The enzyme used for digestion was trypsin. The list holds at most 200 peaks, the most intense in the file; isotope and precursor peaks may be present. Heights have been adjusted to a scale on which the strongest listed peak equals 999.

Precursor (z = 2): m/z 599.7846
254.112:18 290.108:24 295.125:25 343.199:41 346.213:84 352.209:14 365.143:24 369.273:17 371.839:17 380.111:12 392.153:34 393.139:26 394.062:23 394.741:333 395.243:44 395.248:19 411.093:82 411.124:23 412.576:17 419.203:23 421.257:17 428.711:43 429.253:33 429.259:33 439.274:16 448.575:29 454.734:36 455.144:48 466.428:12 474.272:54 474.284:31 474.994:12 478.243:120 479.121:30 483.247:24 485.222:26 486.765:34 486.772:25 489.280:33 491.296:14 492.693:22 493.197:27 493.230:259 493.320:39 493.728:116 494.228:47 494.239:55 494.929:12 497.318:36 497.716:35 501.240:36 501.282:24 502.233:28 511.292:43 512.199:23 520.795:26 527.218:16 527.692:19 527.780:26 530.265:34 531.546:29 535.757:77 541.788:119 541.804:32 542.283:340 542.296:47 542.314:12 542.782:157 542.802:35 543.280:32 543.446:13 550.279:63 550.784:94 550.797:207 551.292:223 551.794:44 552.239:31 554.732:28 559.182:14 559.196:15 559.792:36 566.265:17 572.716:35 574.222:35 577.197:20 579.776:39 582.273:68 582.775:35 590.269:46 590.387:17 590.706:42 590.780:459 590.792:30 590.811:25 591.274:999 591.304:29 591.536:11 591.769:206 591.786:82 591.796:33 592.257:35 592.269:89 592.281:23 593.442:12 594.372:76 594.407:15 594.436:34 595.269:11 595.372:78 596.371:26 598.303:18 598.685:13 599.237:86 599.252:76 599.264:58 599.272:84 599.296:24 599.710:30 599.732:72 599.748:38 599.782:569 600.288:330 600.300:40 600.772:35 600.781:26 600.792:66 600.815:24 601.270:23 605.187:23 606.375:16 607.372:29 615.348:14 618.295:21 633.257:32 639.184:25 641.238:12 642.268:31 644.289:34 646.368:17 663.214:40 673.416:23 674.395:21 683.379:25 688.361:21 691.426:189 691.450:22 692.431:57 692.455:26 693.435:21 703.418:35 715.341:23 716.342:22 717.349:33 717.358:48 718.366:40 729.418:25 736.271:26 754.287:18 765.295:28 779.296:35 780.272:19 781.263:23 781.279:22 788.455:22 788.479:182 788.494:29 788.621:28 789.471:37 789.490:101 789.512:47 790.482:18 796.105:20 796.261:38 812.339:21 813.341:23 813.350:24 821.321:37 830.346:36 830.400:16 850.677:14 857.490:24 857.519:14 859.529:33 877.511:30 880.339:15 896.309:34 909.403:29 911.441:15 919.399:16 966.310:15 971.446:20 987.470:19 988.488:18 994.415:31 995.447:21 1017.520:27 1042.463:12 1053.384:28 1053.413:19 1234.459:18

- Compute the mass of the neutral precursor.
  Taking the proton mass 1.00728 off the m/z and then multiplying by 2 gives 1197.555 Da.

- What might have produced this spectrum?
  QDS(ph)PPPKPPR
Conf.: high

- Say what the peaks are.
  346.213 (y(6)++), 394.062 (b(3)-NH3), 394.741 (y(7)++), 395.243 (y(7)++ 13C), 411.093 (b(3)), 429.253 (y(8)-H3PO4++), 478.243 (y(8)++), 486.765 (y(9)-H3PO4++), 497.318 (y(4)), 535.757 (y(9)++), 550.797 (p-H3PO4++), 590.780 (p-H2O++), 591.274 (p-NH3++), 594.372 (y(5)), 599.782 (p++), 600.288 (p++ 13C), 674.395 (y(6)-NH3), 691.426 (y(6)), 692.431 (y(6) 13C), 693.435 (y(6) 13C2), 788.479 (y(7)), 812.339 (b(7)-H2O), 830.346 (b(7)), 857.490 (y(8)-H3PO4)

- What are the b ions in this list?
  b3 and b7.

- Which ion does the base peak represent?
  Identity of m/z 591.274: p-NH3++ - the whole peptide after loss of ammonia.

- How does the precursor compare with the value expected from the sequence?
  Error in ppm: +0.3 (calculated m/z 599.7844).